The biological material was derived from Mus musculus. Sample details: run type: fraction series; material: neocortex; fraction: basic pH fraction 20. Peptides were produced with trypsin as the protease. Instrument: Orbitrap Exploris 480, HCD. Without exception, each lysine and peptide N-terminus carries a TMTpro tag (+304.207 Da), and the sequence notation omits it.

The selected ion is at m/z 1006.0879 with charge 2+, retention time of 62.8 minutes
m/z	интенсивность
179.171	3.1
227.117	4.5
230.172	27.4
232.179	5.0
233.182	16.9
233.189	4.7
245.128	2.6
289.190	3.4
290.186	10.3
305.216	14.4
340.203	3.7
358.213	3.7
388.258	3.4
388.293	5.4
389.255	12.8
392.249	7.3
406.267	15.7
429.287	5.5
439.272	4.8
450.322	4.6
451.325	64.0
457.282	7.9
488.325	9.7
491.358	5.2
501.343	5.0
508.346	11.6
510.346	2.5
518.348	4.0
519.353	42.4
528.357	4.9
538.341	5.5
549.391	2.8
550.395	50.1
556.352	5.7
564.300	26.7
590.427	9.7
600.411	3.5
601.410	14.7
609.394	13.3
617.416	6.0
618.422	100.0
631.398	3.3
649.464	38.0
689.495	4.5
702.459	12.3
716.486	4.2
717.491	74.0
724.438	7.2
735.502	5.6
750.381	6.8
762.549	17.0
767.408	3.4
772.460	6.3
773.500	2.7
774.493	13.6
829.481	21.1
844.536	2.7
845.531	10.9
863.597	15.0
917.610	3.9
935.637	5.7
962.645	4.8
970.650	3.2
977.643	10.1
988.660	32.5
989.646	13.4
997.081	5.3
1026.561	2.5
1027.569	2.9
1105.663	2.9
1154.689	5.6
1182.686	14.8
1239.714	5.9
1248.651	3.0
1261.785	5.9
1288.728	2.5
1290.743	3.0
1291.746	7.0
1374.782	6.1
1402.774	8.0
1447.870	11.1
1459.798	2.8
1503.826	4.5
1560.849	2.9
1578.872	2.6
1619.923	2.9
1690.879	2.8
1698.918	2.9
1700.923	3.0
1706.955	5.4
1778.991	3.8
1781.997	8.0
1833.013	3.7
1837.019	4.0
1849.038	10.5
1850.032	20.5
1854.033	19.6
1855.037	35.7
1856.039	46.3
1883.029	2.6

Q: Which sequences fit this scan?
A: SGDWKGYTGK, high, 99%

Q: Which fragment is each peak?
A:
- y1, 451.325
- b3, 564.300
- y5, 829.481
- b5, 1182.686
- cleaved tag, 305.216
- y3, 609.394
- y2, 508.346
- y7, 1447.870
- b7, 1402.774
- b1, 392.249
- y7++, 724.438
- b4, 750.381
- y4, 772.460
- a7, 1374.782
- b6, 1239.714
- y6, 1261.785
- a5, 1154.689
- precursor-H2O++, 997.081
- b8, 1503.826
- y6++, 631.398
- y9, 1619.923
- b9, 1560.849

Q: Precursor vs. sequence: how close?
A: The expected m/z is 1006.0751, making the error +12.7 ppm.

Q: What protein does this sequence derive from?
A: Glucose-6-phosphate isomerase (Gpi, P06745), residues 138 to 147; number of other genes with the same peptide: 1.